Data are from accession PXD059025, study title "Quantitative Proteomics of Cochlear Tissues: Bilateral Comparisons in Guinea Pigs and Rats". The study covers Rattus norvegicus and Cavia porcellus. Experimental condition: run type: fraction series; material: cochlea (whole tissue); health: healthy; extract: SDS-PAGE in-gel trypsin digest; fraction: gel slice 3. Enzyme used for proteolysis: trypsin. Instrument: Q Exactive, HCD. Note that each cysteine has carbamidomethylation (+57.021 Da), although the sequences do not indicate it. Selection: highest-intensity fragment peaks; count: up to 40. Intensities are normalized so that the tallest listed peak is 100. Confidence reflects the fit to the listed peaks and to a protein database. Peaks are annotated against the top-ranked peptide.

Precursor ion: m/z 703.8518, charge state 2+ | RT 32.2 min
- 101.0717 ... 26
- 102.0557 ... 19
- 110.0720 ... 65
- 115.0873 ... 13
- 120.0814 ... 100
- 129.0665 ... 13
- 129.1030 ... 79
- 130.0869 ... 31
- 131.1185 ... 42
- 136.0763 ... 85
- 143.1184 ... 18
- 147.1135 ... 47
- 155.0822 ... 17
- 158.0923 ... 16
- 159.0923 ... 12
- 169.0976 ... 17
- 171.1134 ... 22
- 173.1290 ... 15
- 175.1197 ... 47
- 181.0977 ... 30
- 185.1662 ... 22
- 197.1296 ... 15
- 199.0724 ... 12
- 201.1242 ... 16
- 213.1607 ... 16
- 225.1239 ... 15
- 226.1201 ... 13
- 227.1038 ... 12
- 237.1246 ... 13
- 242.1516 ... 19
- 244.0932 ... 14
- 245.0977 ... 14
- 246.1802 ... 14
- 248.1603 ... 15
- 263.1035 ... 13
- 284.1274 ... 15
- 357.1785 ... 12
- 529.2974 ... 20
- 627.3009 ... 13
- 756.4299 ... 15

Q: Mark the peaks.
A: 147.1135: y1, 248.1603: y2, 627.3009: y5, 242.1516: b2, 357.1785: b3, 129.1030: y1-H2O, 130.0869: y1-NH3, 225.1239: b2-NH3, 101.0717: immonium Q, 120.0814: immonium F, 136.0763: immonium Y

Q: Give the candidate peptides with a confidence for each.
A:
1) LQDFYIDTYTK, 99%